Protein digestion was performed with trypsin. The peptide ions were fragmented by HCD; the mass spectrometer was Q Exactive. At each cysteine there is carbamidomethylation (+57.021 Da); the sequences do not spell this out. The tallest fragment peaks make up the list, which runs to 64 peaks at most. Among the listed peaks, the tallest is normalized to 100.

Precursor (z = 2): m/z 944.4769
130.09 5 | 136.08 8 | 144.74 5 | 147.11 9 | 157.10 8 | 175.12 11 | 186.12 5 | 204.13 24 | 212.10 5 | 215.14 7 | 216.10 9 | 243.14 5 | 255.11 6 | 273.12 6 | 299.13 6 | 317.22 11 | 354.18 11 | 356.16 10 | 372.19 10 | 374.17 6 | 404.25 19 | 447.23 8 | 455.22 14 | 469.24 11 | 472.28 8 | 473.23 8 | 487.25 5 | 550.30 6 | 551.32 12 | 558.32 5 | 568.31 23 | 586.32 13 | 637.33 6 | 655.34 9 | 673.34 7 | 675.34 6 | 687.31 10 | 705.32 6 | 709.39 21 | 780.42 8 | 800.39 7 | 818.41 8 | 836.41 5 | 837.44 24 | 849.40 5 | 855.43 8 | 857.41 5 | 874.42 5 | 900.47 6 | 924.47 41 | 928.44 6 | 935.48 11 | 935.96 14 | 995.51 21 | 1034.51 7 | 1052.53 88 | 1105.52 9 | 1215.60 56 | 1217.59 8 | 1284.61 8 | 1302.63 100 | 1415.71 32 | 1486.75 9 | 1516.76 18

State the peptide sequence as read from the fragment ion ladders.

Neutral precursor mass: 1886.939 Da, from m/z 944.4769 at charge 2+.

We read the y series from the C-terminus, starting from water plus a proton (19.018):
y1 147.11: +128.09 = K
y2 204.13: +57.02 = G
y3 317.22: +113.09 = L/I
y4 404.25: +87.03 = S
y5 551.32: +147.07 = F
y7 709.39: +158.07 = a gap (could be A + S, or G + T, in either order)
y8 780.42: +71.03 = A
y9 837.44: +57.02 = G
y10 924.47: +87.03 = S
y11 995.51: +71.04 = A
y12 1052.53: +57.02 = G
y13 1215.60: +163.07 = Y
y14 1302.63: +87.03 = S
y15 1415.71: +113.08 = L/I
y16 1516.76: +101.05 = T
What is left from the last y ion to MH+: 371.19 = a gap, left open

b ladder, read from the N-terminal end, beginning with a proton (1.007):
b 157.10: +156.09 = a gap (could be R, or G + V, in either order)
b 372.19: +215.09 = a gap (could be N + T, or Q + S, in either order)
b 473.23: +101.04 = T
b 586.32: +113.09 = L/I
b 836.41: +250.09 = a gap (could be S + Y, in either order)

These singly charged ions give only part of the sequence: [gap 156.09][gap 215.09]TLSYGASGA[gap 158.07]FSLGK. Each L may be isoleucine.

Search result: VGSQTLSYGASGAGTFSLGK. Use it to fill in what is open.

VG weighs 156.090, for the gap of 156.09.
SQ weighs 215.091, for the gap of 215.09.
GT weighs 158.069, for the gap of 158.07.
Whole peptide: calculated 1886.937 Da, measured 1886.939.

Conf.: 99%
Peak assignments:
mz,ion
130.09,y(1)-NH3
136.08,imm Y
147.11,y(1)
157.10,b(2)
186.12,y(2)-H2O
204.13,y(2)
215.14,internal TL
216.10,internal SQ
255.11,internal GSQ-H2O
273.12,internal GSQ
317.22,y(3)
354.18,b(4)-H2O
372.19,b(4)
374.17,internal GSQT
404.25,y(4)
455.22,b(5)-H2O
473.23,b(5)
551.32,y(5)
558.32,a(6)
568.31,b(6)-H2O
586.32,b(6)
655.34,b(7)-H2O
709.39,y(7)
780.42,y(8)
836.41,b(8)
837.44,y(9)
924.47,y(10)
935.96,prec-NH3^2
995.51,y(11)
1052.53,y(12)
1215.60,y(13)
1284.61,y(14)-H2O
1302.63,y(14)
1415.71,y(15)
1516.76,y(16)